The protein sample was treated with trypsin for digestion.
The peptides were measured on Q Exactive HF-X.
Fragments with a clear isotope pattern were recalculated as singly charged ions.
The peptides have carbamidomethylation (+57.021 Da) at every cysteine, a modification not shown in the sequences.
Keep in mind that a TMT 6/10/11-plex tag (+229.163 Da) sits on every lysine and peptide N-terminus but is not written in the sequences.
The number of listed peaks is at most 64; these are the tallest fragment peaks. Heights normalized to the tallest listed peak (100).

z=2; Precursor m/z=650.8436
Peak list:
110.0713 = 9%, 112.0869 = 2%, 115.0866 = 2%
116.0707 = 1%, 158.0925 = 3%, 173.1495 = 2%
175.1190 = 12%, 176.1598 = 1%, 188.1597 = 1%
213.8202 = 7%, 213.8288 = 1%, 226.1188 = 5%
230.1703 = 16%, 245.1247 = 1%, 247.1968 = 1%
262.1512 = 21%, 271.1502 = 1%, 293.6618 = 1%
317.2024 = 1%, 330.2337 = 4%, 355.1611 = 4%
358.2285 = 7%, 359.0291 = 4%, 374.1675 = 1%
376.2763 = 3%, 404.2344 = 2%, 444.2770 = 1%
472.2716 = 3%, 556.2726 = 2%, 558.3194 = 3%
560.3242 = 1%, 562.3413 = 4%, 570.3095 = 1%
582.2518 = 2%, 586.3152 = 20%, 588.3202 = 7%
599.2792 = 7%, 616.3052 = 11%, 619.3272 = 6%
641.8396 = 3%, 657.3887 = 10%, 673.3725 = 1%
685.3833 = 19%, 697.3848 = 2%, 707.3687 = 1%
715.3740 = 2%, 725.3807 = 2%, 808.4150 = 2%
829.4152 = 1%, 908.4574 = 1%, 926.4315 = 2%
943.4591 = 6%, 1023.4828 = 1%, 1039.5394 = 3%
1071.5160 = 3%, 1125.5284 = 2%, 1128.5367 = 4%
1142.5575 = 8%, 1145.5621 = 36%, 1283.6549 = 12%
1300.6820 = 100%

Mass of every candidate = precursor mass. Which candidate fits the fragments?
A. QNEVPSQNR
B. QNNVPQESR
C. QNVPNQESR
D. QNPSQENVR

B (QNNVPQESR).

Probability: 99%
What each peak is: imm R-NH3 = 112.09 | y1-NH3 = 158.09 | y1 = 175.12 | whole tag = 230.17 | y2-NH3 = 245.12 | y2 = 262.15 | a1 = 330.23 | int(PQE) = 355.16 | b1 = 358.23 | y3-NH3 = 374.17 | a2 = 444.28 | b2 = 472.27 | a3 = 558.32 | b3 = 586.32 | y5-NH3 = 599.28 | y5 = 616.31 | parent-H2O++ = 641.84 | a4 = 657.39 | b4 = 685.38 | y6 = 715.37 | y7 = 829.42 | y8-NH3 = 926.43 | y8 = 943.46 | b7 = 1039.54 | parent = 1300.68